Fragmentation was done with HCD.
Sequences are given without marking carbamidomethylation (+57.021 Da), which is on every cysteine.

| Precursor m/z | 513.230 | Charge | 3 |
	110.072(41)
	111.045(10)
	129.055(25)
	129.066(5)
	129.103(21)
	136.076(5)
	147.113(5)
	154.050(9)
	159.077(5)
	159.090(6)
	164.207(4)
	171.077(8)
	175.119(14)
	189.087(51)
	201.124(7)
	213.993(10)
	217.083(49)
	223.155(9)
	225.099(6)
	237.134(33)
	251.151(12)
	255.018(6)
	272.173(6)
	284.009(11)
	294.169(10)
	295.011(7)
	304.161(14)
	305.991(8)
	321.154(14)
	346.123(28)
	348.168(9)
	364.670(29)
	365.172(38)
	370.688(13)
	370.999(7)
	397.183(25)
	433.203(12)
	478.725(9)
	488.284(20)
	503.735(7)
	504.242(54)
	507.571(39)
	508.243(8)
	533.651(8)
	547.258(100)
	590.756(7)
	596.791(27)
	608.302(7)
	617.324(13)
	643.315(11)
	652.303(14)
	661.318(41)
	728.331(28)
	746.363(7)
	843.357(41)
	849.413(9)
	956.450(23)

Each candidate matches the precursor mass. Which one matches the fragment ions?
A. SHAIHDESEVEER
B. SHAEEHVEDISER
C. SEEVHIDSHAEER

C

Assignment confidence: very likely
Assigned peaks: y9^2 547.258, y4 504.242, a2 189.087, b2 217.083, y11^2 661.318, imm H 110.072, y7 843.357, int VH 237.134, y6^2 364.670, b3 346.123, y6 728.331, y10^2 596.791, y8 956.450, y1 175.119, y2 304.161, y11-H2O^2 652.303, y5^2 321.154, int HI 251.151, y3 433.203, int HI-CO 223.155, b6^2 348.168, y8^2 478.725, int SH 225.099